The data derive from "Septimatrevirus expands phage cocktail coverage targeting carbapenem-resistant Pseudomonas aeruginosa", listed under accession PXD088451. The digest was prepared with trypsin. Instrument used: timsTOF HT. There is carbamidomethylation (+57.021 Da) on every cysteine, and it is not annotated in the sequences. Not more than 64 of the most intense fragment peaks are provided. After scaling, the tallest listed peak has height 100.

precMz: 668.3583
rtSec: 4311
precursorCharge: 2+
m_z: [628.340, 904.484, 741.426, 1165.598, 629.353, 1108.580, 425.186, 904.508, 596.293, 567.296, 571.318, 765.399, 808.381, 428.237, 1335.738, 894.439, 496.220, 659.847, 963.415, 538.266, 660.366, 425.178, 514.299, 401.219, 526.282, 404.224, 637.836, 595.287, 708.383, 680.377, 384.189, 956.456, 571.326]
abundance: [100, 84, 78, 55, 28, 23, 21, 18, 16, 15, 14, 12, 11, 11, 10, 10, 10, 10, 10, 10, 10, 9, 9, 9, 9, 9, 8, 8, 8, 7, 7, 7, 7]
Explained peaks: 401.219 = y3 +PER, 514.299 = y4 +L, 571.318 = y5 +G, 628.340 = y6 +G, 741.426 = y7 +I, 904.484 = y8 +Y, 526.282 = y9²⁺ +F, 1108.580 = y10 +G, 1165.598 = y11 +G, 595.287 = b6, 708.383 = b7 +I, 765.399 = b8 +G, 384.189 = y3-NH3, 567.296 = a6, 680.377 = a7, 659.847 = precursor-NH3²⁺
Top candidate: AVGGFYIGGLPER
Confidence: high
Molecular formula: C62H94N16O17
Theoretical neutral mass: 1334.6983 Da
Intensity explained: 69%
Protein match: Uncharacterized protein (A0A6M4BD11)
Neutral mass: 1334.702 Da